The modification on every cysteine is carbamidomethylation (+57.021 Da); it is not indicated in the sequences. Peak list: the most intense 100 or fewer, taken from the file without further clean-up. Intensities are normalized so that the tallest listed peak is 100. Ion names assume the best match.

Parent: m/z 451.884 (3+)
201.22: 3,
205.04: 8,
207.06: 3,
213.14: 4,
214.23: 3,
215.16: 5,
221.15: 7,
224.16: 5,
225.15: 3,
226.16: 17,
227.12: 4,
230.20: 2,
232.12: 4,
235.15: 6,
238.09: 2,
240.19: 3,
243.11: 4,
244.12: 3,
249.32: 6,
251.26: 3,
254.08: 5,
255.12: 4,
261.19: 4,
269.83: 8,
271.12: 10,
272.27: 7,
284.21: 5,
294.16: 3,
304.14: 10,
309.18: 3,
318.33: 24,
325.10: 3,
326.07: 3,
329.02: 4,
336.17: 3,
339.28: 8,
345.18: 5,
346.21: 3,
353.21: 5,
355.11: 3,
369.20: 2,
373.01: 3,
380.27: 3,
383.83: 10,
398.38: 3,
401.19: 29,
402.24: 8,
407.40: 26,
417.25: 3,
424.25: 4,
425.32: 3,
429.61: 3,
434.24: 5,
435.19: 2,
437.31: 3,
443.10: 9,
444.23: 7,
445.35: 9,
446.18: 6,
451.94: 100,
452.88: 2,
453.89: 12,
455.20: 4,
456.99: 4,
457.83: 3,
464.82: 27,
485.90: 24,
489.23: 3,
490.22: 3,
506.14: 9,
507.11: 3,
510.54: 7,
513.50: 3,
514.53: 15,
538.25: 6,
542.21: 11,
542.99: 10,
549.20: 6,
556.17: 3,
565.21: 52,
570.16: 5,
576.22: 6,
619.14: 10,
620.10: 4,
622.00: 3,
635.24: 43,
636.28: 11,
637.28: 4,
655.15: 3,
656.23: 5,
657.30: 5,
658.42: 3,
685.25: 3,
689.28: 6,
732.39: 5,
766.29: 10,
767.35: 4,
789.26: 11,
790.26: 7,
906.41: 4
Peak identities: 304.14 (y2 +ER) | 401.19 (y3 +P) | 538.25 (y4 +H) | 269.83 (y4²⁺) | 635.24 (y5 +P) | 766.29 (y6 +M) | 383.83 (y6²⁺) | 485.90 (y8²⁺ +GM(ox)) | 542.21 (y9²⁺ +L) | 271.12 (b3 +GNV) | 254.08 (b3-NH3) | 243.11 (a3) | 318.33 (y5²⁺ or y8-H2O³⁺) | 402.24 (y3+i) | 636.28 (y5+i) | 767.35 (y6+i)
Candidate: GNVLGM(ox)MPHPER (good) or GNVLGMM(ox)PHPER (speculative)
PTMs: oxidation on M6; Elemental formula: C56H92N18O17S2; Share of listed intensity explained: 27%; Backbone bonds with an ion: 7 of 11; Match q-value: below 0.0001; Observed mass: 1352.630 Da

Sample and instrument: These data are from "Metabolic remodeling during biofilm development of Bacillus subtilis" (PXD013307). The biological material was derived from Bacillus subtilis subsp. subtilis NCIB 3610 = ATCC 6051 = DSM 10. Sample conditions: strain: NCIB 3610; material: pellicle biofilm cells; time: 28 h. For digestion, trypsin was used. The fragments were produced by HCD. The fragment scans are low resolution (about ±0.5 m/z).